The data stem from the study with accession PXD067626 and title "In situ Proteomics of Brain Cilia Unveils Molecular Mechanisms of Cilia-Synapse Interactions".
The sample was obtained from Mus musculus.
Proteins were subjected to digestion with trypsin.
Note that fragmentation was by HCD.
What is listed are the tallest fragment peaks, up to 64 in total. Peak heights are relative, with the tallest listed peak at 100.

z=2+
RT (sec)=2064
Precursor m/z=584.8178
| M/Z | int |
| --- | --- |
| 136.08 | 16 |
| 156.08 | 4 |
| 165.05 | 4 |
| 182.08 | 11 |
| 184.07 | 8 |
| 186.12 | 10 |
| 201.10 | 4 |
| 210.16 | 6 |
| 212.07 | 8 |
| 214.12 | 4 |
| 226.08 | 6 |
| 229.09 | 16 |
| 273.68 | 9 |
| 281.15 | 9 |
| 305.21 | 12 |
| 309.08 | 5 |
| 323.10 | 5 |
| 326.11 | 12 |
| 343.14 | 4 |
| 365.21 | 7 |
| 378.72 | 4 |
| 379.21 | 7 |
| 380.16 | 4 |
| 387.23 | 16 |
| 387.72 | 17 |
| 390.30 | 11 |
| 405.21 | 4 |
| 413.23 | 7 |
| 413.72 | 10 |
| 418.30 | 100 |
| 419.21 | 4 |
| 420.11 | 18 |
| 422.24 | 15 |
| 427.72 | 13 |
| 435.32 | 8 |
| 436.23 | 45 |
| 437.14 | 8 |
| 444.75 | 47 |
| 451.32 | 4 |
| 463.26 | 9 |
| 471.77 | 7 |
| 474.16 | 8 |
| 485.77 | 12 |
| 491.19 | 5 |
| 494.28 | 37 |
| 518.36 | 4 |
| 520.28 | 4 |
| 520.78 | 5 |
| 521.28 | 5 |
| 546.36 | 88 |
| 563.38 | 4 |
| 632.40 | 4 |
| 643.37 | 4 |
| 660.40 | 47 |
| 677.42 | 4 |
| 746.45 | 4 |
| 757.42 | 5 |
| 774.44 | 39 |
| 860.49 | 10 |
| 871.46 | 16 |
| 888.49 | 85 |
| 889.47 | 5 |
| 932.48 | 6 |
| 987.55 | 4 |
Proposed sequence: [+304.2071]-LQNNNVY
Match probability: 99%
Theoretical neutral mass: 1167.6209 Da
Explained intensity: 55%
Organism: Mus musculus
Precursor neutral mass: 1167.621 Da
Termini: one end was not made by the enzyme
Order not fixed by the main ion series: none
Assigned peaks: 136.08 [Imm-Y]; 182.08 [y1]; 186.12 [NV-CO internal]; 201.10 [NN-CO internal]; 214.12 [NV internal]; 229.09 [NN internal]; 281.15 [y2]; 305.21 [tag ion]; 343.14 [NNN internal]; 390.30 [a1]; 418.30 [b1]; 518.36 [a2]; 546.36 [b2]; 632.40 [a3]; 643.37 [b3-NH3]; 660.40 [b3]; 746.45 [a4]; 757.42 [b4-NH3]; 774.44 [b4]; 860.49 [a5]; 871.46 [b5-NH3]; 888.49 [b5]; 987.55 [b6]